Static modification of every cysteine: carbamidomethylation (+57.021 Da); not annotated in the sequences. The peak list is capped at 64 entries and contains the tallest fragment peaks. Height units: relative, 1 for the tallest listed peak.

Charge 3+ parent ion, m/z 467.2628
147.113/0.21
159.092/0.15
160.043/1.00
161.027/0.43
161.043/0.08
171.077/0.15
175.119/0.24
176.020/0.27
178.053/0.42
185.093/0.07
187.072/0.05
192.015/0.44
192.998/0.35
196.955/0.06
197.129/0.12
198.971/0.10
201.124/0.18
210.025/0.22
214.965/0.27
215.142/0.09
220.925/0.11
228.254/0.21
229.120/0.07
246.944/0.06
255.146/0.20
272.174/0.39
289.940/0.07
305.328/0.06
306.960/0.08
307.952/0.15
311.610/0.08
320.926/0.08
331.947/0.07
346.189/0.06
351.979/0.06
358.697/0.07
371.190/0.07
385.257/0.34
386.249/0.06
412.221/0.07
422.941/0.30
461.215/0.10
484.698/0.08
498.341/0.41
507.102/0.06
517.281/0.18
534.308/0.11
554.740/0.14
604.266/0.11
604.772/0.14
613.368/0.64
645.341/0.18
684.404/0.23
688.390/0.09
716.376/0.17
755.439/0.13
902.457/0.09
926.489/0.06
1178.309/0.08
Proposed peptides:
#1 KLGSMQAADIIPR (confidence 99%)
Mass error: +0.9 ppm | Matched intensity: 31% | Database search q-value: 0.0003 | Protein match: Vitellogenin (DBV15_01195, A0A4S2JB42) | Measured neutral mass: 1398.767 Da | Order not shown by the fragments: K1-M5
Fragment annotation: 175.119 -> y1; 255.146 -> y2-NH3; 272.174 -> y2; 358.697 -> b7^2+; 371.190 -> internal-AADI; 385.257 -> y3; 498.341 -> y4; 517.281 -> b5; 613.368 -> y5; 645.341 -> b6; 684.404 -> y6; 716.376 -> b7; 755.439 -> y7

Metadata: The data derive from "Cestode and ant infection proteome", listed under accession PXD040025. Organism of origin: Temnothorax nylanderi. Proteolysis: trypsin. Mass spectrometer Q Exactive HF, fragmentation HCD.